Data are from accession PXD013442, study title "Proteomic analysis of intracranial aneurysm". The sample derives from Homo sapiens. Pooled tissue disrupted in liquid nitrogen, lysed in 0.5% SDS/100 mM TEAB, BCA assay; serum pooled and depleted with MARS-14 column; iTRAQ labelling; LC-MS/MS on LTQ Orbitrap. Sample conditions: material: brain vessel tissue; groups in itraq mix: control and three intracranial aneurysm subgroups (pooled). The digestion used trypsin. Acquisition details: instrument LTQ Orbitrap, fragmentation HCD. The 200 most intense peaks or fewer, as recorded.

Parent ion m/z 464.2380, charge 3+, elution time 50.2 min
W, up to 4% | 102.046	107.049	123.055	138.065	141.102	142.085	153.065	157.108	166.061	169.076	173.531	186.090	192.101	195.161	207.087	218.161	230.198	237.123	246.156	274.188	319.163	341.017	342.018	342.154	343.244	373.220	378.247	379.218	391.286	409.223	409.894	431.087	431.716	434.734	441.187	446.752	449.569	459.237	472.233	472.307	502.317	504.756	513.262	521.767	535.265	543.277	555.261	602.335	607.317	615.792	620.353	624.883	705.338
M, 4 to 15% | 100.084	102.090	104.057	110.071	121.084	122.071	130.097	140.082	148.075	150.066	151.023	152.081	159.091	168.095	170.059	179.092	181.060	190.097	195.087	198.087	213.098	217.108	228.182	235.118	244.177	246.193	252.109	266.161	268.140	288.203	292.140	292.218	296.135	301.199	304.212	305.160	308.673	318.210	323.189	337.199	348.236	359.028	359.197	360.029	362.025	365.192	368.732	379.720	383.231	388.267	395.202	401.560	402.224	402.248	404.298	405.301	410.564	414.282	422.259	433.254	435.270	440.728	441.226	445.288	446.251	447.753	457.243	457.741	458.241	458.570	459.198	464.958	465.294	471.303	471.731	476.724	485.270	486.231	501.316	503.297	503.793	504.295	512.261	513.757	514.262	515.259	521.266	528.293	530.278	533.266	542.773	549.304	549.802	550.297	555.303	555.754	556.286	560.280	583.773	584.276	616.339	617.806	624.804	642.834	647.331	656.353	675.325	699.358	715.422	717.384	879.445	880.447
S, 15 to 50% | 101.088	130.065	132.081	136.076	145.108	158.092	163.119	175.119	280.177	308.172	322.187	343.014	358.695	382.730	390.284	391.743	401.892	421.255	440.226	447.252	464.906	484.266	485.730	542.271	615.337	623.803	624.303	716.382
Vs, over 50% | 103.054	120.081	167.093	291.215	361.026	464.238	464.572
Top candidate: (itraq4)-YGFYTH(cam)VFR [0.90]
Mods: an iTRAQ 4-plex tag on the N-terminus and carbamidomethylation on H6 | Molecular formula: C65[13C]3H91N16[15N]O15 | Theoretical neutral mass: 1389.6952 Da | Bonds covered: 8 of 8 | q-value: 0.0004 | Observed mass: 1389.692 Da
Fragment ions:
464.238  precursor+++
464.572  precursor+++ isotope
120.081  imm. F
145.108  tag ion
136.076  imm. Y
175.119  y1
322.187  y2
716.382  y5
440.226  y6++
484.266  a3
542.271  y8++
358.695  y5++
464.906  precursor+++ 2nd isotope
615.337  y4
421.255  y3
485.730  b6++
308.172  b1
280.177  a1
158.092  y1-NH3
512.261  b3
542.773  y8++ isotope
440.728  y6++ isotope
717.384  y5 isotope
513.757  y7++
879.445  y6
305.160  y2-NH3
616.339  y4 isotope
359.197  y5++ isotope
514.262  y7++ isotope
110.071  imm. H
486.231  b6++ isotope
485.270  a3 isotope
337.199  a2
121.084  imm. F isotope
422.259  y3 isotope
365.192  b2
699.358  y5-NH3
323.189  y2 isotope
675.325  b4
880.447  y6 isotope
647.331  a4
441.226  H(cam)VF internal
459.198  YTH(cam) internal
395.202  TH(cam)V internal
476.724  b6-H2O++
533.266  y8-H2O++
431.716  y6-NH3++
157.108  y1-H2O
504.756  y7-H2O++
543.277  y8++ 2nd isotope
441.187  YTH(cam)-H2O internal
513.262  b3 isotope
535.265  b7++